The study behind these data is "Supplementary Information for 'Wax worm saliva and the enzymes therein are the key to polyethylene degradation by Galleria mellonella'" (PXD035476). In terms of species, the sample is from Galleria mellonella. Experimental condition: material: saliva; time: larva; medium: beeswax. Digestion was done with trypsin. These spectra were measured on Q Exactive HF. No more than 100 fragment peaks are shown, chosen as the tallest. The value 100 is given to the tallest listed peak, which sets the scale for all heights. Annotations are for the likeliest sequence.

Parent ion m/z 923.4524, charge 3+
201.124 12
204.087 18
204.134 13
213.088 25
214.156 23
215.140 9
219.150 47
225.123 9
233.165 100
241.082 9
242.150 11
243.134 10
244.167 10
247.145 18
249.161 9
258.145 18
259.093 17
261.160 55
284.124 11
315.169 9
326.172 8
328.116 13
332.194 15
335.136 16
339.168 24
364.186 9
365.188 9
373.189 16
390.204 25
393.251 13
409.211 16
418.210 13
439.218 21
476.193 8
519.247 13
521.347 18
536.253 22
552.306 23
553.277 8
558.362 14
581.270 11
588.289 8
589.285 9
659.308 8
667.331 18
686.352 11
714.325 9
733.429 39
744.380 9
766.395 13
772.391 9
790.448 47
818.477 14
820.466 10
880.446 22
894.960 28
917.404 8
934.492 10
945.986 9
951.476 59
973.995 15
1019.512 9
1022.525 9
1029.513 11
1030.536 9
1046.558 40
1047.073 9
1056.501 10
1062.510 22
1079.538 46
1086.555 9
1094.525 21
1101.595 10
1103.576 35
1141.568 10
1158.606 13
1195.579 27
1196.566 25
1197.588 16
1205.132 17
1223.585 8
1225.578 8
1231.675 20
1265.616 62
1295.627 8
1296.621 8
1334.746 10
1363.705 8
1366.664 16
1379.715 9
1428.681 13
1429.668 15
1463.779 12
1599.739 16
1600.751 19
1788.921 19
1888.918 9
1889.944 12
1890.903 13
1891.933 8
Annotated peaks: 733.429 y6 | 1046.558 y9 +PTD | 1363.705 y11 +MK[Carboxymethyl] | 945.986 y16 2+ | 261.160 b2 +FL | 390.204 b3 +E | 519.247 b4 +E | 258.145 y2-NH3 | 233.165 a2
Top hit: FLEESSQGTPDLTMK[Carboxymethyl]PTDPFTIQK
Chance of being right: 40%